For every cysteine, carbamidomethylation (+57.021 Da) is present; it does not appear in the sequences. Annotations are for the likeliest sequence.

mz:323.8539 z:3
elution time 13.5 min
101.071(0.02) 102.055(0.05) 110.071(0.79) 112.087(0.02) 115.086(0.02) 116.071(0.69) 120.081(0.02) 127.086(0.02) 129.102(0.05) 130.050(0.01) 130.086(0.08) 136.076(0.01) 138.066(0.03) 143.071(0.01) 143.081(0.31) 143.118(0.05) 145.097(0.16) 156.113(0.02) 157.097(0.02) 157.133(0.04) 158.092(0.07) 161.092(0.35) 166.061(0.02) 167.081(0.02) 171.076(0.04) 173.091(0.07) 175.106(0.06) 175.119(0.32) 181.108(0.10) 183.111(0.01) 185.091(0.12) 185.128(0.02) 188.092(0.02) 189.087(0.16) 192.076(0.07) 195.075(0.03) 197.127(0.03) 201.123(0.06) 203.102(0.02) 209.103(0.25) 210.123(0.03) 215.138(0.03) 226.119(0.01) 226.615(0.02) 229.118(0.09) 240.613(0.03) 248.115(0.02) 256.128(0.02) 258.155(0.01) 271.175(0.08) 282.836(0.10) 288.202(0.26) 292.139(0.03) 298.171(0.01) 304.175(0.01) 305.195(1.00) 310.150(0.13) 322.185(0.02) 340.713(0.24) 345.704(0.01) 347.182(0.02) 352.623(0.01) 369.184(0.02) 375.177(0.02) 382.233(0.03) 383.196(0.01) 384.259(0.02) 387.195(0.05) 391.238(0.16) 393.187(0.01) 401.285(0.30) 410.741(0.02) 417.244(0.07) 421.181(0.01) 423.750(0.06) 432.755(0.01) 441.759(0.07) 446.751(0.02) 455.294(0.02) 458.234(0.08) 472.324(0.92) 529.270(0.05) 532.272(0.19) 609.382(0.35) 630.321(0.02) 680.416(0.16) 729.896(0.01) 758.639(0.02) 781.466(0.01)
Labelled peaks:
175.119	y1 +R
288.202	y2 +L
401.285	y3 +I
472.324	y4 +A
609.382	y5 +H
305.195	y5(2+)
680.416	y6 +A
340.713	y6(2+)
781.466	y7 +T
391.238	y7(2+)
441.759	y8(2+) +T
189.087	b2 +ST
158.092	y1-NH3
271.175	y2-NH3
384.259	y3-NH3
455.294	y4-NH3
382.233	y7-H2O(2+)
432.755	y8-H2O(2+)
171.076	b2-H2O
240.613	b5-H2O(2+)
161.092	a2
145.097	int TA-CO
157.133	int AI-CO
173.091	int TA
175.106	int TT-CO
181.108	int AH-CO
185.091	int TT-H2O
185.128	int AI
203.102	int TT
209.103	int AH
292.139	int TAH-H2O
310.150	int TAH
322.185	int HAI
110.071	immonium H
112.087	immonium R-NH3
Hits:
1. STTAHAILR: very high
Elemental formula: C41H72N14O13
Neutral mass: 968.540 Da
Order not fixed by the main ion series: none

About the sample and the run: Sample species: Homo sapiens. The sample: material: ejaculated spermatozoa. The peptides come from proteins digested with trypsin. Fragmentation was carried out by HCD.